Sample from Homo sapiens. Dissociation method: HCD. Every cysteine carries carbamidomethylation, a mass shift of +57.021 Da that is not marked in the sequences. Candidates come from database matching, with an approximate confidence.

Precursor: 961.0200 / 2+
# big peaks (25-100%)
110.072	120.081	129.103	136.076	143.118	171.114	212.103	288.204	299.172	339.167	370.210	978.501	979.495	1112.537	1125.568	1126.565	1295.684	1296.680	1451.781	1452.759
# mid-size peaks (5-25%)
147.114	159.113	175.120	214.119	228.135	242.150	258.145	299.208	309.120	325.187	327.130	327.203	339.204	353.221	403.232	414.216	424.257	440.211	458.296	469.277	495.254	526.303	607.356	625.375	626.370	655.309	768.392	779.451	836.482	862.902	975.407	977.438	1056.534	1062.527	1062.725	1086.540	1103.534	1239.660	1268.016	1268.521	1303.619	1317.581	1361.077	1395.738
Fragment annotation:
655.309 → y6
768.392 → y7 +L
979.495 → y9 +PN
1126.565 → y10 +F
1239.660 → y11 +I
1296.680 → y12 +G
1395.738 → y13 +V
1452.759 → y14 +G
171.114 → b2 +GL
299.172 → b3 +Q
370.210 → b4 +A
469.277 → b5 +V
526.303 → b6 +G
625.375 → b7 +V
607.356 → b7-H2O
143.118 → a2
212.103 → internal PN
214.119 → internal GVG
228.135 → internal NL
242.150 → internal LQ
325.187 → internal PNL
327.203 → internal AVGV
110.072 → immonium H
120.081 → immonium F
Interpretation: GLQAVGVGIFPNLGLVN(+0.98)HD
P(correct): 98%
Alternative assignments: none
Error: +7.8 ppm
Bond coverage: 11 of 18
Protein match: Histone-lysine N-methyltransferase SMYD1 (SMYD1, Q8NB12)
Neutral mass: 1920.025 Da